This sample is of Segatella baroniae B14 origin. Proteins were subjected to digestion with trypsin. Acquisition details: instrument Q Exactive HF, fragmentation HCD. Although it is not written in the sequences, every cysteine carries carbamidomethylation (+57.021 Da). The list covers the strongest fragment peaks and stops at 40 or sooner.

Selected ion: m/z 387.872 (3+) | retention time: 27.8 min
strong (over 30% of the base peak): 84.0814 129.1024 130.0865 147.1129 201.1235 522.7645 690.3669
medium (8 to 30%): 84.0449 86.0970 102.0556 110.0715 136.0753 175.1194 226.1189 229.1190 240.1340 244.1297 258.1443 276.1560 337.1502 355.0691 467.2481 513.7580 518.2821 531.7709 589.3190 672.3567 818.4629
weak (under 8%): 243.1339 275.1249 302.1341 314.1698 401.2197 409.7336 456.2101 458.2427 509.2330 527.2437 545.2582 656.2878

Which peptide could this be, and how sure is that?
VEDKTAELEK, probability 99%

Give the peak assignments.
147.1129: y1
276.1560: y2
518.2821: y4
589.3190: y5
690.3669: y6
818.4629: y7
409.7336: y7^2
467.2481: y8^2
531.7709: y9^2
229.1190: b2
129.1024: y1-H2O
130.0865: y1-NH3
258.1443: y2-H2O
672.3567: y6-H2O
401.2197: y7-NH3^2
458.2427: y8-H2O^2
522.7645: y9-H2O^2
201.1235: a2
243.1339: internal EL
244.1297: internal DK
302.1341: internal TAE
314.1698: internal AEL
84.0449: immonium E-H2O
84.0814: immonium K-NH3
86.0970: immonium L/I
102.0556: immonium E

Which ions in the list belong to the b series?
b2.